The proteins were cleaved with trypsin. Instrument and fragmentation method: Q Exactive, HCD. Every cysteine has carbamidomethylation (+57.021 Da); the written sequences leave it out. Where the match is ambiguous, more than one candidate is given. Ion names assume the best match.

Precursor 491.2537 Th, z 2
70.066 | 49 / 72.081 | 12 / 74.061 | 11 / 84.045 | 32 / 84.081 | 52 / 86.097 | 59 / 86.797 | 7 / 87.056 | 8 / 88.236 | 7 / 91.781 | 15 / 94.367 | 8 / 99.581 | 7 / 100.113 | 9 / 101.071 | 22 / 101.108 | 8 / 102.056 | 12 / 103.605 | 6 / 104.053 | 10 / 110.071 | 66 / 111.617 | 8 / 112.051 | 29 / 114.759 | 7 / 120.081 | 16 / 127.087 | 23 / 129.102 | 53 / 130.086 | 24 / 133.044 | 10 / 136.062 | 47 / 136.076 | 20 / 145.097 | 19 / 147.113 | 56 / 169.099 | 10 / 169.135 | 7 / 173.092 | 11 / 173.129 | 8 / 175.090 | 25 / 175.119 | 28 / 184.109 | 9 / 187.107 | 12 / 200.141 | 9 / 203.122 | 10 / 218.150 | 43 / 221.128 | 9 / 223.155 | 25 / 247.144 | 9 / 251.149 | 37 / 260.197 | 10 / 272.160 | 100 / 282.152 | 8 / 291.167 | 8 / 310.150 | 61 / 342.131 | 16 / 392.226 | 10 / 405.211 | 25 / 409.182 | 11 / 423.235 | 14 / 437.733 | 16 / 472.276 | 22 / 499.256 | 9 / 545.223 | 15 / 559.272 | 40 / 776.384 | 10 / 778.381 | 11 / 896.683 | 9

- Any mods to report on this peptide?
  No modification to report.

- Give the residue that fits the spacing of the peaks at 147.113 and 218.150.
  A residue mass of 71.037, that of alanine (A), matches the observed gap of 71.037.

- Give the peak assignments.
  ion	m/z
y1 +K	147.113
y2 +A	218.150
y5 +PED	559.272
y7 2+ +HI	405.211
b2 +TA	173.092
b3 +H	310.150
b4 +I	423.235
y1-H2O	129.102
y1-NH3	130.086
y2-H2O	200.141
a1	74.061
a2	145.097
internal PED	342.131
imm. P	70.066
imm. E-H2O	84.045
imm. K-NH3	84.081
imm. L/I	86.097
imm. K	101.108
imm. E	102.056
imm. H	110.071

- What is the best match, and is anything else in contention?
  TAHIPEDAK, 99%

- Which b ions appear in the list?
  b2, b3 and b4.

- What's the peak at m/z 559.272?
  The signal at m/z 559.272 corresponds to y5, namely the last 5 residues (PEDAK), charge 1+.